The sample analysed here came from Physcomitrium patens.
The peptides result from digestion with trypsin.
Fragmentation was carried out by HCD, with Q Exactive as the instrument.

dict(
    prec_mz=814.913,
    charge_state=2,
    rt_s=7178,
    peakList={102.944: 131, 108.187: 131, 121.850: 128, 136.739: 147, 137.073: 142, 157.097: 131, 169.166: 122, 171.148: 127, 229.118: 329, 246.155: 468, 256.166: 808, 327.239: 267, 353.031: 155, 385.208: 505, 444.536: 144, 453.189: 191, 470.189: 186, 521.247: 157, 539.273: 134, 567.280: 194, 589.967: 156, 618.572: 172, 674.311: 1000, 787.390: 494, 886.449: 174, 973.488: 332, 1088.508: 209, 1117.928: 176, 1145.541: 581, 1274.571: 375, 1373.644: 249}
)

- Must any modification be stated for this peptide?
  No reportable modification.

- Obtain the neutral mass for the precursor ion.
  (m/z − 1.00728) × 2 = 1627.811 Da.

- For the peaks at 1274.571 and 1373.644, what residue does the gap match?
  The spacing comes out at 99.073. That corresponds to valine (V), residue mass 99.068.

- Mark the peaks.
  y2 +AR at 246.155 | y6 at 674.311 | y7 +L at 787.390 | y8 +V at 886.449 | y9 +S at 973.488 | y10 +D at 1088.508 | y11 +G at 1145.541 | y12 +E at 1274.571 | y13 +V at 1373.644 | b2 +VG at 157.097 | b3 +V at 256.166 | int. VE at 229.118 | int. GVVE at 385.208

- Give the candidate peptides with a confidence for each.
  * VGVVEGDSVLPESDAR (confidence 99%)

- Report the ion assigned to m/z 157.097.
  The ion observed at m/z 157.097 is b2. It represents the first 2 residues (VG), charge 1+.